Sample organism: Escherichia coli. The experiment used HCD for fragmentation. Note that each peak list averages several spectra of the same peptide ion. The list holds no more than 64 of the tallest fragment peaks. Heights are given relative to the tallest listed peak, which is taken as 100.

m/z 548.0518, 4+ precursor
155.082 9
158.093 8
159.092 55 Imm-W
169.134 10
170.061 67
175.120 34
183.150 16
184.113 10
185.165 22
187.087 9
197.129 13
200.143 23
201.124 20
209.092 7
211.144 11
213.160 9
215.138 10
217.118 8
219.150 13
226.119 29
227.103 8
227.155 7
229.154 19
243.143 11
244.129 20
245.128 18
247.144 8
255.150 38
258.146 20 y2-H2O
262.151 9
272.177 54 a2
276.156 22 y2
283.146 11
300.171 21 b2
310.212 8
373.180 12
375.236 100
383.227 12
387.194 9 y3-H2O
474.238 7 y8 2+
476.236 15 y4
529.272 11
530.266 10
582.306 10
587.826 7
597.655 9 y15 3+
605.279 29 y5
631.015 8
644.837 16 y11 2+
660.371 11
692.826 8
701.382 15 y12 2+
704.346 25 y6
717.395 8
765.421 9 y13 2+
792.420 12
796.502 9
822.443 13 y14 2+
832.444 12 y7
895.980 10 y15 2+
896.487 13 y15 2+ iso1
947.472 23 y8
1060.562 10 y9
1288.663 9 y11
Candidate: WLVFNKIDLLDKVEAEEK (prob. 0.99)
PTMs: none | Formula: C102H161N23O30 | Theoretical neutral mass: 2188.1780 Da | Intensity explained: 36% | Protein match: GTPase ObgE/CgtA (obgE, P42641) | Organism: Escherichia coli | Stretches of unproven order: W1-L2, D8-L9, A15-E16, E17-K18